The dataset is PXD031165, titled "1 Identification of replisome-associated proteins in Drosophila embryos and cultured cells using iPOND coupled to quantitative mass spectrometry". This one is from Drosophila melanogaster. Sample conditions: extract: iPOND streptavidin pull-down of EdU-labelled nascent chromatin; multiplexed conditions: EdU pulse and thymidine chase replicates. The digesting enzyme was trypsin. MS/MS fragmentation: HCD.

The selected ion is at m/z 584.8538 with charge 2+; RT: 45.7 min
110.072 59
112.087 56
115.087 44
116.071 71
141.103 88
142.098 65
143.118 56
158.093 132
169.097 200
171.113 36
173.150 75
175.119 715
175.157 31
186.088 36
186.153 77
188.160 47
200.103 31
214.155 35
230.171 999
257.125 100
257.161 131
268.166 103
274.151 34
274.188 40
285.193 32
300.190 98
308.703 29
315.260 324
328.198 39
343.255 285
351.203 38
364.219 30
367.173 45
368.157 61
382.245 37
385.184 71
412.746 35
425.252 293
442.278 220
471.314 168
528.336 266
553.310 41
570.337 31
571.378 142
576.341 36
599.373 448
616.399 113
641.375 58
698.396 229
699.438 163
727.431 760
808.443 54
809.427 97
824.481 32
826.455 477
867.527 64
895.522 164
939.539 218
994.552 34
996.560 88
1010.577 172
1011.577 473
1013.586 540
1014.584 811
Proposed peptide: [TMT6plex]-IQGAQPAVR
Chance of being right: 99%
Formula: C48[13C]4H90N15[15N]O14
Calculated monoisotopic mass: 1167.6927 Da
Mass error: +0.3 ppm
Matched intensity: 67%
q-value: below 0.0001
Observed mass: 1167.693 Da
Order not fixed by the main ion series: none
Peak labels:
- R-17 immonium, 112.087
- PA-28 internal, 141.103
- AV-28 internal, 143.118
- y1-17, 158.093
- PA internal, 169.097
- AV internal, 171.113
- y1, 175.119
- QG internal, 186.088
- AQ internal, 200.103
- tag ion, 230.171
- QGA internal, 257.125
- y2-17, 257.161
- PAV internal, 268.166
- y2, 274.188
- a1, 315.260
- y3-17, 328.198
- b1, 343.255
- QGAQ internal, 385.184
- y4-17, 425.252
- y4, 442.278
- b2, 471.314
- b3, 528.336
- y5-17, 553.310
- y5, 570.337
- a4, 571.378
- prec-17(2+), 576.341
- b4, 599.373
- y6, 641.375
- y7, 698.396
- a5, 699.438
- b5, 727.431
- y8-17, 809.427
- b6, 824.481
- y8, 826.455
- a7, 867.527
- b7, 895.522